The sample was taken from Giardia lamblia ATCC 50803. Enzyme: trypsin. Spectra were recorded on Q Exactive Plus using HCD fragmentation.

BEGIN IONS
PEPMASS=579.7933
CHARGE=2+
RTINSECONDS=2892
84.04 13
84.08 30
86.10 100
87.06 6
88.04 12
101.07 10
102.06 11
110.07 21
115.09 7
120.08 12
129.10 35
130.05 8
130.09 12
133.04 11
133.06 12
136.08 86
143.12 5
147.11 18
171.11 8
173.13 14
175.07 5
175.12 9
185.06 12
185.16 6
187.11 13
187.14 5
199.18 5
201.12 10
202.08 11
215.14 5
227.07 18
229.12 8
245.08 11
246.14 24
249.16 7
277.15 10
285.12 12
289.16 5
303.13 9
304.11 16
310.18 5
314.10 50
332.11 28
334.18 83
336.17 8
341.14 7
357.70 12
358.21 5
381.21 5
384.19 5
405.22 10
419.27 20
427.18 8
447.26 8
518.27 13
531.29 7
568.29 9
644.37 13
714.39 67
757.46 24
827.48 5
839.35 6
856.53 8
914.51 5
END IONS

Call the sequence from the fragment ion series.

Converting the precursor at m/z 579.7933 (2+) to neutral mass gives 1157.572 Da.

y ladder as read from the C-terminus, with water plus a proton (19.018) as the base:
y1 147.11: +128.09 = K
y2 310.18: +163.07 = Y
y3 381.21: +71.03 = A
y4 518.27: +137.06 = H
y6 714.39: +196.12 = possibly P + V (order not shown)
y7 827.48: +113.09 = L/I
y8 914.51: +87.03 = S
Interval from the last y ion to the full peptide (MH+): 244.07 = possibly D + E, or M(+15.99) + P (order not shown)

b ladder, starting at 1.007 for a proton, read from the N-terminus:
b1 130.05: +129.04 = perhaps E
b2 245.08: +115.03 = D
b3 332.11: +87.03 = S

Reading, N- to C-terminus: (129.04 Da)DSL(196.12 Da)HAYK (unresolved stretches are given as masses). Read L as L or I.

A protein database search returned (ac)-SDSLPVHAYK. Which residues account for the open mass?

The gap of 129.04 is (ac)-S, calculated 129.043.
The gap of 196.12 is PV, calculated 196.121.
The whole peptide comes to 1157.572 Da, against 1157.572 measured.

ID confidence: very high, 99%
Interpreted peaks: {"K-NH3 immonium": 84.08, "L/I immonium": 86.10, "D immonium": 88.04, "a1": 102.06, "H immonium": 110.07, "y1-H2O": 129.10, "b1": 130.05, "y1-NH3": 130.09, "Y immonium": 136.08, "y1": 147.11, "int. SL-CO": 173.13, "int. SL": 201.12, "b2-H2O": 227.07, "b2": 245.08, "a3": 304.11, "y2": 310.18, "b3-H2O": 314.10, "b3": 332.11, "y6++": 357.70, "y3": 381.21, "int. PVHA": 405.22, "b4-H2O": 427.18, "y4": 518.27, "int. PVHAY": 568.29, "y6": 714.39, "y7": 827.48, "y8": 914.51}